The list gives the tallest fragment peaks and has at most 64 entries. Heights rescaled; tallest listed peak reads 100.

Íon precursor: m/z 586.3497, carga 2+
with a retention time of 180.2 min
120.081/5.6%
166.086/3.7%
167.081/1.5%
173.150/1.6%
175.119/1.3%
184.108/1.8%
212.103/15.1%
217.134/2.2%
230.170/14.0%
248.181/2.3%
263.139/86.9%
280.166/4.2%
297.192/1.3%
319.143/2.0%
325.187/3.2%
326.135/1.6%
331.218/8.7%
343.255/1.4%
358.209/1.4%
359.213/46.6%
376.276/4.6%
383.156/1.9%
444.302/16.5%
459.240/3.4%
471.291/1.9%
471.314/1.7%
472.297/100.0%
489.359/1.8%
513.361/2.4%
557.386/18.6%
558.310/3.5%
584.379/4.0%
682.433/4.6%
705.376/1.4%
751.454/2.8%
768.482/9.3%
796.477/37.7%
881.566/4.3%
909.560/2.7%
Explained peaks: 166.086 = y1 +F | 263.139 = y2 +P | 359.213 = b1 +(tmt)-E | 472.297 = b2 +L | 682.433 = b4 +IP | 796.477 = b5 +N | 909.560 = b6 +I | 358.209 = y3-H2O | 331.218 = a1 | 444.302 = a2 | 557.386 = a3 | 768.482 = a5 | 881.566 = a6 | 184.108 = int(PN-CO) | 212.103 = int(PN) | 325.187 = int(IPN) | 120.081 = imm. F | 230.170 = tag ion
Candidates:
- (tmt)-ELIPNIPF 0.98
Bond coverage: 6 of 7
Source protein: Pyruvate carboxylase, mitochondrial (PC, P11498)
Location: 632-639
Taxon: Homo sapiens
Precursor neutral mass: 1170.685 Da

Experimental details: The sample originates from Homo sapiens. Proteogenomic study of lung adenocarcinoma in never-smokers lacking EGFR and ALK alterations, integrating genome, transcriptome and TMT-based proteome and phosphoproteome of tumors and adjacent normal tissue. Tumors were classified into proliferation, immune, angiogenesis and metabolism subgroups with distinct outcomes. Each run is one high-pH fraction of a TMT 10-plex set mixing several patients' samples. Recorded for this sample: material: lung tissue; clinical group: never-smoker lung adenocarcinoma without EGFR or ALK alteration; extract: tryptic peptides, high-pH reversed-phase fraction, global proteome; fraction: 4. Digestion enzyme: trypsin. Acquisition details: instrument Q Exactive, fragmentation HCD.